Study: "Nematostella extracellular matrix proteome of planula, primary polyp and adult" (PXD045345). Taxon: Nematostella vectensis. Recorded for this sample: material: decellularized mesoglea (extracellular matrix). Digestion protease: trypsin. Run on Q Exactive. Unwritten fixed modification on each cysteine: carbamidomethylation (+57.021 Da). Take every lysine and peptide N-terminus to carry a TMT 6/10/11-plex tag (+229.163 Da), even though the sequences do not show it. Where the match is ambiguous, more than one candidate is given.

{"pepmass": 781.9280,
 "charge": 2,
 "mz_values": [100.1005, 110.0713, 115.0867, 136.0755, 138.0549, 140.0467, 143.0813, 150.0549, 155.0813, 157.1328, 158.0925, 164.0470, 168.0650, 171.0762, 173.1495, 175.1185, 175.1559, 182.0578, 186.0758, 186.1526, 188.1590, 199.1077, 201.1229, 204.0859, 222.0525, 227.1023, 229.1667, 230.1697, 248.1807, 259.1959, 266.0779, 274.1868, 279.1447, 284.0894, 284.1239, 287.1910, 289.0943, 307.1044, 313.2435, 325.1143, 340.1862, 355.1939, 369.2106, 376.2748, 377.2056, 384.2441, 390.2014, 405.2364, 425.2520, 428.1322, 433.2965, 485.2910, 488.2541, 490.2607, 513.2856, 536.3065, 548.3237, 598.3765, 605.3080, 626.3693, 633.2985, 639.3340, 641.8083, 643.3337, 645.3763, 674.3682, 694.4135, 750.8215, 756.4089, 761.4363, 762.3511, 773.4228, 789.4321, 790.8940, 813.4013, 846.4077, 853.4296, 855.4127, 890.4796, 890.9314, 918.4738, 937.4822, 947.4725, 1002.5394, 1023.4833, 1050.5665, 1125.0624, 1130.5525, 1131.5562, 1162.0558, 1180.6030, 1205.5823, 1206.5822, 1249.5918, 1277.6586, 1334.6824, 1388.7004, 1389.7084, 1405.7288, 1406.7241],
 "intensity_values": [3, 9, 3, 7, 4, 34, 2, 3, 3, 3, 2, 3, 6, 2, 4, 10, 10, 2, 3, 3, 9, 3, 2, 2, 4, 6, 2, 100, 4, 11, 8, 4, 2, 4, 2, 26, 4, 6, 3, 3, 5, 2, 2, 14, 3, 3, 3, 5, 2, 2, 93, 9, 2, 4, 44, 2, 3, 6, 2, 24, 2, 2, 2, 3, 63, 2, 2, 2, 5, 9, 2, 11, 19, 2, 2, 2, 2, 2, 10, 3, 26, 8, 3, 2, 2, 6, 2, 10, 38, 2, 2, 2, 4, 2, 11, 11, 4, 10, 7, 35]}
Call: GPELYEPDGK
Confidence: very strong, 99%
Alternatives: n/a
Modifications: only the fixed ones
Bond coverage: 9 of 9
Observed mass: 1561.841 Da
Residues the ladder does not order: none
Fragment annotation: y1 at 376.2748, y2 at 433.2965, y3 at 548.3237, y4 at 645.3763, y6 at 937.4822, y7 at 1050.5665, b1 at 287.1910, b2 at 384.2441, b3 at 513.2856, b4 at 626.3693, b5 at 789.4321, b6 at 918.4738, b8 at 1130.5525, y5-H2O at 756.4089, a1 at 259.1959, a3 at 485.2910, a4 at 598.3765, a5 at 761.4363, a6 at 890.4796, int. PE-CO at 199.1077, int. PE at 227.1023, int. PEL at 340.1862, imm(Y) at 136.0755, cleaved tag at 230.1697